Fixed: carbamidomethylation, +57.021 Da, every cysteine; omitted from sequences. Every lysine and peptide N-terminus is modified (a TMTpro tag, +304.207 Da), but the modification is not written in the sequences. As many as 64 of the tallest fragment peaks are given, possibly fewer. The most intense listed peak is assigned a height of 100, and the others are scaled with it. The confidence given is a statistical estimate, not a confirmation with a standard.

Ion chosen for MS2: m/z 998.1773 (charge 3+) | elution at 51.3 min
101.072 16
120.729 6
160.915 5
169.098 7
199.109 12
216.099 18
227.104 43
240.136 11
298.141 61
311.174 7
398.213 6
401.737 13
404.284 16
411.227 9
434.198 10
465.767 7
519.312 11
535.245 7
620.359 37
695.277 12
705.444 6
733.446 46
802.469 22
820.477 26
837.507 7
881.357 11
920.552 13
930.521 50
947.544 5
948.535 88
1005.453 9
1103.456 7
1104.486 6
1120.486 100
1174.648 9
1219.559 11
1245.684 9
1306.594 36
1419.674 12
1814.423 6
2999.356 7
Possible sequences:
1) VDTLSQPEALSQISVPAAWCTSGRD - 99%
PTMs: only the fixed ones
Formula: C122[13C]7H207N33[15N]2O44S
Intensity explained: 87%
Bonds covered: 16 of 24
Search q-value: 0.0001
Stretches of unproven order: P7-E8, L10-Q12, P16-A18, S22-D25
Fragment ions: y4 = 434.198, y5 = 535.245, y6 = 695.277, y7 = 881.357, y10 = 1120.486, y11 = 1219.559, y12 = 1306.594, y13 = 1419.674, b1 = 404.284, b2 = 519.312, b3 = 620.359, b4 = 733.446, b5 = 820.477, b6 = 948.535, b8 = 1174.648, b9 = 1245.684, y10-NH3 = 1103.456, b5-H2O = 802.469, b6-H2O = 930.521, int. PA = 169.098, int. PE-CO = 199.109, int. SQ = 216.099, int. PE = 227.104, int. PAA = 240.136, int. PEA = 298.141, int. PEAL = 411.227, Imm-Q = 101.072

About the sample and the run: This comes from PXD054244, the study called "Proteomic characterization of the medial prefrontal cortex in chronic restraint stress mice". Sample species: Mus musculus. The sample: material: medial prefrontal cortex. The proteins were cleaved with trypsin. Spectra from Orbitrap Fusion Lumos.